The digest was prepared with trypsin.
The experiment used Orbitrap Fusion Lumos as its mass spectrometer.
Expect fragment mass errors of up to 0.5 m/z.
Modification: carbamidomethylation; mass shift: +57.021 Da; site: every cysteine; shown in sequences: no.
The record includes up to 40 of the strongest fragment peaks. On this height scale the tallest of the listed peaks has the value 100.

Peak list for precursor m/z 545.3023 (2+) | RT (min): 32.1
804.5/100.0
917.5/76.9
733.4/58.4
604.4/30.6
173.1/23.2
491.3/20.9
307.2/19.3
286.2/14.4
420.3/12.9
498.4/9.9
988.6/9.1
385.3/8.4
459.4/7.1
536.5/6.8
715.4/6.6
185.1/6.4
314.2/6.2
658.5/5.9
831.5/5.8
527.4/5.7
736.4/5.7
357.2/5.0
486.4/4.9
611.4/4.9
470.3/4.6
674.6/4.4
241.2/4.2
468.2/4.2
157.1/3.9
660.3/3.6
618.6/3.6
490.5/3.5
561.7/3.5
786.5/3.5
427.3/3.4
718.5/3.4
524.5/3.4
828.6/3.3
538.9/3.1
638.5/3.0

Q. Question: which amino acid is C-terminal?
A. Lysine, symbol K.

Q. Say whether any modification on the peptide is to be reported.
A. None.

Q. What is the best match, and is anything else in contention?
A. TALAELAICK, confident

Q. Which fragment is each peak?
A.
173.1,b2
286.2,b3
307.2,y2
357.2,b4
420.3,y3
459.4,y8 2+
468.2,b5-H2O
491.3,y4
536.5,precursor-H2O 2+
604.4,y5
715.4,y6-H2O
733.4,y6
786.5,y7-H2O
804.5,y7
917.5,y8
988.6,y9

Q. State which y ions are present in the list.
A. y2, y3, y4, y5, y6, y7, y8 and y9.

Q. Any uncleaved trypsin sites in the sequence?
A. No, none.